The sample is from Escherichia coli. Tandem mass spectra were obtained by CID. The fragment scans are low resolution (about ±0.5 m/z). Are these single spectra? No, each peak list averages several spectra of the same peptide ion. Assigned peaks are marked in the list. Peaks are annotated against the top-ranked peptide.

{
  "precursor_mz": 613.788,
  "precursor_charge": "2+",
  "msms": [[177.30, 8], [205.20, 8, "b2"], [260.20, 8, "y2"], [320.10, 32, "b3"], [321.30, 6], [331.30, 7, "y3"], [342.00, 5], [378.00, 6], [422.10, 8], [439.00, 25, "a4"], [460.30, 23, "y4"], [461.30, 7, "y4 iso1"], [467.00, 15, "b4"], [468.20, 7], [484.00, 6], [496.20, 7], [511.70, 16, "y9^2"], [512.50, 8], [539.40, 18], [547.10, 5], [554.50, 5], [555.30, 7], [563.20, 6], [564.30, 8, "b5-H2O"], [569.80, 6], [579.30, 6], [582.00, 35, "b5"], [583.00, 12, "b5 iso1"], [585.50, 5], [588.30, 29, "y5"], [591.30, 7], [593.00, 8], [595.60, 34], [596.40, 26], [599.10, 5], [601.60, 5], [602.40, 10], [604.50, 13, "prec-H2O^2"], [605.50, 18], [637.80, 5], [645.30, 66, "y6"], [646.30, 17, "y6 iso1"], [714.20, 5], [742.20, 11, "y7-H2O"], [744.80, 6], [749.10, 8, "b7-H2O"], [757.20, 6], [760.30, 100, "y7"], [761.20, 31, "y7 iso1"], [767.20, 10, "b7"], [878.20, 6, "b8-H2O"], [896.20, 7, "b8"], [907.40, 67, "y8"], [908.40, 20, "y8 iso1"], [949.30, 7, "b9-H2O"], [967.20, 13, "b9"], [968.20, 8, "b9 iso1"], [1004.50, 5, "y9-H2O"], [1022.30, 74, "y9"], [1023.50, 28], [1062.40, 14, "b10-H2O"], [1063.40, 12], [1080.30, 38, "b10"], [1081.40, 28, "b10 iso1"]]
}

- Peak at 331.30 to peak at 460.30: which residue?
  Difference 129.00, in line with glutamate (E) (residue mass 129.04).

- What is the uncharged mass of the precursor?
  In daltons, 1225.561, from (m/z − 1.00728) × 2.

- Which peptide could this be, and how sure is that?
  {"GFDFDGQEALK": 0.99}

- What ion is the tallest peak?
  m/z 760.30 is identified as y7, representing the last 7 residues (DGQEALK), charge 1+.

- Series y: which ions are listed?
  y2, y3, y4, y5, y6, y7, y8 and y9.

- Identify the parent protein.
  Molybdopterin-synthase adenylyltransferase (moeB, P12282), residues 20 to 30.